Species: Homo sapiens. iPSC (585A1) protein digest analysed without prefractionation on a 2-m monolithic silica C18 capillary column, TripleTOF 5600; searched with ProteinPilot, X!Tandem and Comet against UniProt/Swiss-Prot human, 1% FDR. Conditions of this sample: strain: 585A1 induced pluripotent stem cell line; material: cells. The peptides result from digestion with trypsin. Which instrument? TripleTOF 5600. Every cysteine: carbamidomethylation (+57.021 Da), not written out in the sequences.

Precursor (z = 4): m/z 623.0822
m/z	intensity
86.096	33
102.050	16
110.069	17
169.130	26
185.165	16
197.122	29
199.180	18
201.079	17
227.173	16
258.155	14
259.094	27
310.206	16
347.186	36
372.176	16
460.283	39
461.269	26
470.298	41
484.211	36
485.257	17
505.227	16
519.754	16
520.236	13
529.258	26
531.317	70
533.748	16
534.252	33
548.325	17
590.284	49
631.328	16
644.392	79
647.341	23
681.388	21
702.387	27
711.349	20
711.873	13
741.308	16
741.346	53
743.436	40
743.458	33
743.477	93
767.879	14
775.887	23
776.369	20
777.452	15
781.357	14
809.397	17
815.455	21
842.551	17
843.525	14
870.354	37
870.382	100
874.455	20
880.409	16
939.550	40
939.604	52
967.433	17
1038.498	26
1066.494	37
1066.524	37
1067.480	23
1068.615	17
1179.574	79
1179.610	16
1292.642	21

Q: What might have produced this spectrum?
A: AWRDPDEPVLLEEPVVLALAEK
Probability: 99%
Other contenders: -

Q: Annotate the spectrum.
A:
* 870.382 = b7
* 644.392 = y6
* 1179.574 = b10
* 531.317 = y5
* 741.346 = b6
* 939.604 = y9
* 590.284 = b10²⁺
* 470.298 = y9²⁺
* 460.283 = y4
* 1066.494 = b9
* 347.186 = y3
* 484.211 = b8²⁺
* 743.458 = y7
* 86.096 = immonium L/I
* 259.094 = EE internal
* 1038.498 = a9
* 529.258 = b4
* 775.887 = b13²⁺
* 1292.642 = b11
* 711.349 = b12²⁺
* 199.180 = LL-CO internal
* 1068.615 = y10
* 485.257 = LLEE internal
* 842.551 = y8
* 967.433 = b8
* 227.173 = LL internal
* 372.176 = LEE internal
* 533.748 = b9²⁺